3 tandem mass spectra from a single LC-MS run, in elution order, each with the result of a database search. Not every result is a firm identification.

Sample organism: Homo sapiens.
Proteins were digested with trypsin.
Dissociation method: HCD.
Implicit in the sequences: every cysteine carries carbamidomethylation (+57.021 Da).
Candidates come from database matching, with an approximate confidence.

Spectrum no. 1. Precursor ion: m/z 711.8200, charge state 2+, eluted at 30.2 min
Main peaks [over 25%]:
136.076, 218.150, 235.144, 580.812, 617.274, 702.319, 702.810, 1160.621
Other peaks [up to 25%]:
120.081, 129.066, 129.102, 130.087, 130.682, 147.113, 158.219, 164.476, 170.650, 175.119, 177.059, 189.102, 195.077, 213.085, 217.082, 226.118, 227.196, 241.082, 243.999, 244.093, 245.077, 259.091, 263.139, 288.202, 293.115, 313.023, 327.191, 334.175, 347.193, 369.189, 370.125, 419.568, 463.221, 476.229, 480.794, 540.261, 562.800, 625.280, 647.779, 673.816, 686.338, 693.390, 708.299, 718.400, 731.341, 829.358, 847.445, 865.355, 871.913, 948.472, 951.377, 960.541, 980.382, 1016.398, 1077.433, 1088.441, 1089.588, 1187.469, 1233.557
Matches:
#1 [Acetyl]-FRPDMEEEEAK (prob. 90%)
Species: Homo sapiens
Residues whose order the peaks leave open: M5-E7
Peak identities: imm(F) = 120.081, y(1)-H2O = 129.102, y(1)-NH3 = 130.087, y(1) = 147.113, y(2) = 218.150, y(3) = 347.193, int(RPD) = 369.189, y(4) = 476.229, b(4)-H2O = 540.261, y(10)^2 = 617.274, precursor-H2O^2 = 702.810, y(7) = 865.355, y(8) = 980.382, y(9) = 1077.433, b(9)-H2O = 1187.469, y(10) = 1233.557

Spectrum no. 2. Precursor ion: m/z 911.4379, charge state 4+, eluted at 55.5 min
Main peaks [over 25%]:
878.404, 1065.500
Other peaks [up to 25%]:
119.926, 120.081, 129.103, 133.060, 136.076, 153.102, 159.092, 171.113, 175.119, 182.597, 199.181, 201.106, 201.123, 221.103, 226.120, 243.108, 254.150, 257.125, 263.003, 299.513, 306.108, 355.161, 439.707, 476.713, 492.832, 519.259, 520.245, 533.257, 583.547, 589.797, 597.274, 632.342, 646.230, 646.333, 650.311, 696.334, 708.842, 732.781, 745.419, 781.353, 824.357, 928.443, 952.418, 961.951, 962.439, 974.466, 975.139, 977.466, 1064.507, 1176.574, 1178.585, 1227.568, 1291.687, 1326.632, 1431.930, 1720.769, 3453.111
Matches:
#1 YREDLM[Oxidation]AGIIIAGWDPQEGGQVYSVPMGGMMVR (prob. 90%)
Species: Homo sapiens
Residues whose order the peaks leave open: Y1-M6, A7-G8, A12-D15, P16-Q21, G28-V32
Peak identities: imm(Y) = 136.076, imm(W) = 159.092, int(GI) = 171.113, y(1) = 175.119, int(PQ) = 226.120, int(GGQ) = 243.108, int(PQE) = 355.161, y(8)^2 = 439.707, b(8)^2 = 476.713, b(9)^2 = 533.257, b(10)^2 = 589.797, b(11)^2 = 646.333, y(6) = 650.311, y(7) = 781.353, b(6) = 824.357, y(8) = 878.404, b(8) = 952.418, y(18)^2 = 961.951, y(9) = 977.466, y(10) = 1064.507, b(9) = 1065.500, b(10) = 1178.585, y(11) = 1227.568, b(11) = 1291.687, y(12) = 1326.632

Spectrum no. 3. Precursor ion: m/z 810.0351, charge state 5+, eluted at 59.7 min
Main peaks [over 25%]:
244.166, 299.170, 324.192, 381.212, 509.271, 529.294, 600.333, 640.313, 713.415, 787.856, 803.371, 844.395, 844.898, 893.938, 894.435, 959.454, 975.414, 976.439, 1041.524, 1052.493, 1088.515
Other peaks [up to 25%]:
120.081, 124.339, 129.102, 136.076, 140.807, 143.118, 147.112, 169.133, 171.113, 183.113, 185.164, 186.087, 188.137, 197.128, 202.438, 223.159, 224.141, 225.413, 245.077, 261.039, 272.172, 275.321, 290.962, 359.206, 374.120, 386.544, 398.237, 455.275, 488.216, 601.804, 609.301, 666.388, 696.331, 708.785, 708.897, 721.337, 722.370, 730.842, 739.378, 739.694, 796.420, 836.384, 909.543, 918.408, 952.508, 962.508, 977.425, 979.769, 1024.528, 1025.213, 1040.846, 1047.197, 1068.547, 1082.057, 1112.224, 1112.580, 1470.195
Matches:
#1 QIKPYTLMSMVANLLYEKRFGPYYTEPVIAGLDPK (prob. 60%)
Peak identities: imm(F) = 120.081, y(1)-H2O = 129.102, imm(Y) = 136.076, y(1) = 147.112, b(2)-H2O = 224.141, y(2) = 244.166, y(8)-NH3^2 = 398.237, y(9)^2 = 455.275, y(5) = 529.294, y(6) = 600.333, y(7) = 713.415, b(13)^2 = 739.378, y(9) = 909.543, y(27)^3 = 1024.528, y(19)-NH3^2 = 1082.057